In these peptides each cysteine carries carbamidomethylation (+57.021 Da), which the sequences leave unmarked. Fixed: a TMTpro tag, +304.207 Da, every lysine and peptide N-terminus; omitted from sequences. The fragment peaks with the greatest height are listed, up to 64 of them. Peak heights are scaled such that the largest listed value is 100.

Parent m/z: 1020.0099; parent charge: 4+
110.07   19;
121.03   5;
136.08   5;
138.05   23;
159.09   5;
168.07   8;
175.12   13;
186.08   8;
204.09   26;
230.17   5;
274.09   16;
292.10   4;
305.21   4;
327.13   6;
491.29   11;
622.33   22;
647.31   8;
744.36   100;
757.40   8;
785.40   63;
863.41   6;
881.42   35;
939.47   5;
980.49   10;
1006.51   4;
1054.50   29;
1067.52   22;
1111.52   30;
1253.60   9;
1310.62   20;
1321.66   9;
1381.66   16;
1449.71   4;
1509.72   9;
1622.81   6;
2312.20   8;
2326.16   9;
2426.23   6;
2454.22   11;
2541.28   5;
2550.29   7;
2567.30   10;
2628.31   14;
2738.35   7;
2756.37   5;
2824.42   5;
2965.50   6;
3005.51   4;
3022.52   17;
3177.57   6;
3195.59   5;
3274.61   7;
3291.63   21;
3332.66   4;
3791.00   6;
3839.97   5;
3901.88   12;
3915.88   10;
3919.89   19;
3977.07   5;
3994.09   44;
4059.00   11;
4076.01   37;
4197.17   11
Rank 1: WMYPGDGPLQSNDKEQLQAGWSVHPGAQTDR, 0.99
Modifications: only the fixed ones; Chemical formula: C167[13C]14H272N46[15N]4O55S; Calculated mass: 4076.0096 Da; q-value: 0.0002; Protein's organism: Rattus norvegicus; Order not fixed by the main ion series: P8-L9, N12-D13, K14-Q16, G26-D30
Peak identities: y1 at 175.12; y6 at 647.31; y7 at 744.36; y8 at 881.42; y9 at 980.49; y10 at 1067.52; y11 at 1253.60; y12 at 1310.62; y13 at 1381.66; y14 at 1509.72; y15 at 1622.81; y18 at 2312.20; y20 at 2541.28; y21 at 2628.31; y22 at 2756.37; y27 at 3195.59; b1 at 491.29; b2 at 622.33; b3 at 785.40; b5 at 939.47; b6 at 1054.50; b7 at 1111.52; b9 at 1321.66; b10 at 1449.71; b20 at 2824.42; y8-18 at 863.41; y22-18 at 2738.35; y25-18 at 3005.51; y27-18 at 3177.57; y28-18 at 3274.61; b17-18 at 2550.29; a3 at 757.40; int(PGDG) at 327.13; imm(H) at 110.07; imm(Y) at 136.08; imm(W) at 159.09; whole tag at 305.21

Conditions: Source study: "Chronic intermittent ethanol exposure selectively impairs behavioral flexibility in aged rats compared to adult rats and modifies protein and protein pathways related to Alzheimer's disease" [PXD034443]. Material from Rattus norvegicus was analysed. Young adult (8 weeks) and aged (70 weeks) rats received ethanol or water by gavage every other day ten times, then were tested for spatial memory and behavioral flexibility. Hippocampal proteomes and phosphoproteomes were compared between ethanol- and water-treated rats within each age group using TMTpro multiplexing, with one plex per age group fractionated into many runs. The sample: material: hippocampus; time: young adult (8 weeks old at start); tmt mix: ethanol gavage and water gavage rats; fraction: 6. The digest was prepared with trypsin. Data acquired on Q Exactive HF.